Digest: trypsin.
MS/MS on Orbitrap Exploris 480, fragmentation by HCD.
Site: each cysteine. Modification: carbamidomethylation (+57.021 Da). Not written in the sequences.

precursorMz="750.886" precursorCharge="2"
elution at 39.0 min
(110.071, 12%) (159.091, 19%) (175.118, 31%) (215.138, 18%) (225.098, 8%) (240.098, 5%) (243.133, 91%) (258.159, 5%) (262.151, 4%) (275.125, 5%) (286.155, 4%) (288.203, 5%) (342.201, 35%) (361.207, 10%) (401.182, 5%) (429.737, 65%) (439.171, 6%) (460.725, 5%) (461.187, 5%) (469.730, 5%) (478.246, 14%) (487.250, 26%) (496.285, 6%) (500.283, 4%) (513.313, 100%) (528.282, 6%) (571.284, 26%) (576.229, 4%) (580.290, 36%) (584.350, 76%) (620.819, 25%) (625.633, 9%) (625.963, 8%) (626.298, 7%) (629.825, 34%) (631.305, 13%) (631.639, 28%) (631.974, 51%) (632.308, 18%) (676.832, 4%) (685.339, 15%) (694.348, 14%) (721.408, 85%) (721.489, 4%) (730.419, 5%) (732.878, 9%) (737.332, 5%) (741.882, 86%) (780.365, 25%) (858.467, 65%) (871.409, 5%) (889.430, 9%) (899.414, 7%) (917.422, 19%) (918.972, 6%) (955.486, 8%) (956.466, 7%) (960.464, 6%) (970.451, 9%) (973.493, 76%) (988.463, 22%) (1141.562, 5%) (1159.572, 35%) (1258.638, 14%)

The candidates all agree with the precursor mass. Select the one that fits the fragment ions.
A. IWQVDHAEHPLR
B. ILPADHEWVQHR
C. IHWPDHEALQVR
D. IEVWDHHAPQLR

D - IEVWDHHAPQLR.

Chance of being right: 0.99
Fragment ions: [(110.071, "immonium H"), (159.091, "immonium W"), (175.118, "y1"), (215.138, "a2"), (243.133, "b2"), (258.159, "int(VW-CO)"), (275.125, "int(HH)"), (286.155, "int(VW)"), (288.203, "y2"), (342.201, "b3"), (361.207, "y6²⁺"), (401.182, "int(VWD)"), (429.737, "y7²⁺"), (439.171, "int(WDH)"), (461.187, "int(DHHA)"), (478.246, "y8-H2O²⁺"), (487.250, "y8²⁺"), (496.285, "y4-NH3"), (500.283, "a4"), (513.313, "y4"), (528.282, "b4"), (571.284, "y9-H2O²⁺"), (576.229, "int(WDHH)"), (580.290, "y9²⁺"), (584.350, "y5"), (620.819, "y10-H2O²⁺"), (629.825, "y10²⁺"), (685.339, "y11-H2O²⁺"), (694.348, "y11²⁺"), (721.408, "y6"), (741.882, "prec-H2O²⁺"), (780.365, "b6"), (858.467, "y7"), (889.430, "a7"), (899.414, "b7-H2O"), (917.422, "b7"), (955.486, "y8-H2O"), (956.466, "y8-NH3"), (960.464, "a8"), (970.451, "b8-H2O"), (973.493, "y8"), (988.463, "b8"), (1141.562, "y9-H2O"), (1159.572, "y9"), (1258.638, "y10")]